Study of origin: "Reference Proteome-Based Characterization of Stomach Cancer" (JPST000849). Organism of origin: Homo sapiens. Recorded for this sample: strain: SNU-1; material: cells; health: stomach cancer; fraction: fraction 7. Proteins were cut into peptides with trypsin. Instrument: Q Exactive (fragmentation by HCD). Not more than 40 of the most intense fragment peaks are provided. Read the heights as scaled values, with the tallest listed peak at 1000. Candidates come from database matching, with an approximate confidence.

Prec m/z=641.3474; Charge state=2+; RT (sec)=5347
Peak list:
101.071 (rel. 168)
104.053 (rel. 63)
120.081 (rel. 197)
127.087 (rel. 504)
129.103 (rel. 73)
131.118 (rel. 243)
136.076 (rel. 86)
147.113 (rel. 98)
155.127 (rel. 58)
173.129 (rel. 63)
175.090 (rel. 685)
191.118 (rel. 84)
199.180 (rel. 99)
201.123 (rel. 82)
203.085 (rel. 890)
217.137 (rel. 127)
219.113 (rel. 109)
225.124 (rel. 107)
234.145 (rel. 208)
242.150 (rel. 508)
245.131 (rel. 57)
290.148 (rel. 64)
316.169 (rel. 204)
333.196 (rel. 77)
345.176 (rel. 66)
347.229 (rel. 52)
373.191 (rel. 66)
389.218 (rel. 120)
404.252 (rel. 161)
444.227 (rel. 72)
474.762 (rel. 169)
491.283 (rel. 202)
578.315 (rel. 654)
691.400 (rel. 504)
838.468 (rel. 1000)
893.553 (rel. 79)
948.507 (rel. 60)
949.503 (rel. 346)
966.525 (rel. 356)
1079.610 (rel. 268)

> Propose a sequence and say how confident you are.
AMLQFISSGLSK
Probability: 99%

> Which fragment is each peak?
- 147.113: y1
- 234.145: y2
- 347.229: y3
- 404.252: y4
- 491.283: y5
- 578.315: y6
- 691.400: y7
- 838.468: y8
- 966.525: y9
- 1079.610: y10
- 203.085: b2
- 316.169: b3
- 444.227: b4
- 129.103: y1-H2O
- 949.503: y9-NH3
- 474.762: y9-H2O++
- 175.090: a2
- 173.129: IS-CO internal
- 201.123: IS internal
- 217.137: ML-CO internal
- 242.150: LQ internal
- 245.131: ML internal
- 345.176: ISSG internal
- 373.191: MLQ internal
- 389.218: LQF internal
- 101.071: Imm-Q
- 104.053: Imm-M
- 120.081: Imm-F